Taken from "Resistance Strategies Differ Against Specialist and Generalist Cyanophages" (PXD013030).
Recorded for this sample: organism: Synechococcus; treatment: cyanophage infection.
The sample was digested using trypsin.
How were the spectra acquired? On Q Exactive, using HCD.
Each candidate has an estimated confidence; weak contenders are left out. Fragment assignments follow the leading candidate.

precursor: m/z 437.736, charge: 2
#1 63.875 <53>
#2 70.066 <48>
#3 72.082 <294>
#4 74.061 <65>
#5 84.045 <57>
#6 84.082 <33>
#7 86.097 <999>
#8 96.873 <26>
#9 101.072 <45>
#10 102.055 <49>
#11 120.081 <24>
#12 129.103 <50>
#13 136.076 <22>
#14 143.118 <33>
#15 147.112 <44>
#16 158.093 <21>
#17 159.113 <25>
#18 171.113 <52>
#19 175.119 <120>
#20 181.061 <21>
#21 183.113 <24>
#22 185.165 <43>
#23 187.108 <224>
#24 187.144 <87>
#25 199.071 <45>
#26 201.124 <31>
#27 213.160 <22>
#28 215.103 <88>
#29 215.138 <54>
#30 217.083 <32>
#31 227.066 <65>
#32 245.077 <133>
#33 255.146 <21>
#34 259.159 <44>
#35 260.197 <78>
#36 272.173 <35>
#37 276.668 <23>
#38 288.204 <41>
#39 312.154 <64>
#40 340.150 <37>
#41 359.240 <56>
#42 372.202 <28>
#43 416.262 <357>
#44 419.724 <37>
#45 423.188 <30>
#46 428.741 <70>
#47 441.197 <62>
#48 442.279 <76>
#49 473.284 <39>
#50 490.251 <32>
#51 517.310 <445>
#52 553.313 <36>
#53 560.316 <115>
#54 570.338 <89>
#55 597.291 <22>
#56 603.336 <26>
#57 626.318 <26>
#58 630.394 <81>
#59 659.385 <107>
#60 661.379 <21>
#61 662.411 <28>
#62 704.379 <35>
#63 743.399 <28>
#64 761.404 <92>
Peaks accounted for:
- y1, 175.119
- y2, 288.204
- y3, 359.240
- y4, 416.262
- y5, 517.310
- y5 2+, 259.159
- y6, 630.394
- b2, 245.077
- y1-NH3, 158.093
- b2-H2O, 227.066
- b3-H2O, 340.150
- b4-H2O, 441.197
- a1, 102.055
- a2, 217.083
- int IT-CO, 187.144
- int IT, 215.138
- immonium T, 74.061
- immonium E-H2O, 84.045
- immonium L/I, 86.097
First choice: EDITGALR (confident, 99%)
Modifications: none
Elemental formula: C36H63N11O14
Calculated mass: 873.4556 Da
Backbone bonds with an ion: 6 of 7
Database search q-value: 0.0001
Measured neutral mass: 873.457 Da
Apparently also in the isolation window: LGTIDDIK, 2+, precursor 437.75. Ions: y1 147.112, b2 171.113, y2 260.197, y4 490.251, y5 603.336, y6 704.379, y7 761.404